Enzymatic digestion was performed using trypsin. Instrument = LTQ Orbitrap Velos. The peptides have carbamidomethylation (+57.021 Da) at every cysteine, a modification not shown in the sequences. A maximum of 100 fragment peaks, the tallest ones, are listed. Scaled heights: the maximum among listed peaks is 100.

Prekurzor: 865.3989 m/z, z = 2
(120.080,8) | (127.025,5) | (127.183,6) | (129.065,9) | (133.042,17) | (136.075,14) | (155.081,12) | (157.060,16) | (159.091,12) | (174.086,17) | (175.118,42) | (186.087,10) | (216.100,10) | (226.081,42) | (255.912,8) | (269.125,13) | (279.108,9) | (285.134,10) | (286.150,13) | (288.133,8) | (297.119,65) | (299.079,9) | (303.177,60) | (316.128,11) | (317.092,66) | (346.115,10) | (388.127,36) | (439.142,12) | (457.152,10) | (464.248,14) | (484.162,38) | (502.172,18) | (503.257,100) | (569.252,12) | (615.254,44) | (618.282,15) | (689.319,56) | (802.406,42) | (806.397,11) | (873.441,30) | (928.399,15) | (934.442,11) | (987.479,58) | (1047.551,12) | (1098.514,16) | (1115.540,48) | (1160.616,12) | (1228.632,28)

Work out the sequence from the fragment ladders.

Precursor record: m/z 865.3989 | charge 2+ | neutral mass 1728.783 Da.

Here is the y series, read from the C-terminus and starting from water plus a proton (19.018):
y1 175.118: +156.100 = R
y2 303.177: +128.059 = Q
y4 503.257: +200.080 = tentatively A + E, order unknown
y5 618.282: +115.025 = D
y6 689.319: +71.037 = A
y7 802.406: +113.087 = L/I
y8 873.441: +71.035 = A
y9 987.479: +114.038 = N
y10 1115.540: +128.061 = Q
y11 1228.632: +113.092 = L/I
The whole peptide (MH+) lies 501.16 above the last y ion, matching an open gap

Here is the b series, read from the N-terminus and starting from a proton (1.007):
b1 157.060: +156.053 = Q with the terminal +27.99
b2 317.092: +160.032 = C(+57.02)
b3 388.127: +71.035 = A
b4 502.172: +114.045 = N
b5 615.254: +113.082 = L/I
b 928.399: +313.145 = an open gap

Together the steps give [+27.9949]-QCANLQNALAD[200.080]QR, with each open stretch written as its mass. Read L as L or I.

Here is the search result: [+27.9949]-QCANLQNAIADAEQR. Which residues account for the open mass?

AE accounts for the 200.080 gap (calc. 200.080).
Total: 1728.785 Da calculated, 1728.783 Da from the precursor.

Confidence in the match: strong, 90%
Fragment assignments:
y(1)	175.118
y(2)	303.177
y(4)	503.257
y(5)	618.282
y(6)	689.319
y(7)	802.406
y(8)	873.441
y(9)	987.479
y(10)	1115.540
y(11)	1228.632
b(1)	157.060
b(2)	317.092
b(3)	388.127
b(4)	502.172
b(5)	615.254
b(8)	928.399
y(2)-NH3	286.150
y(10)-NH3	1098.514
b(2)-H2O	299.079
b(4)-H2O	484.162
a(1)	129.065
int. AN	186.087
int. CAN	346.115
imm. C(cam)	133.042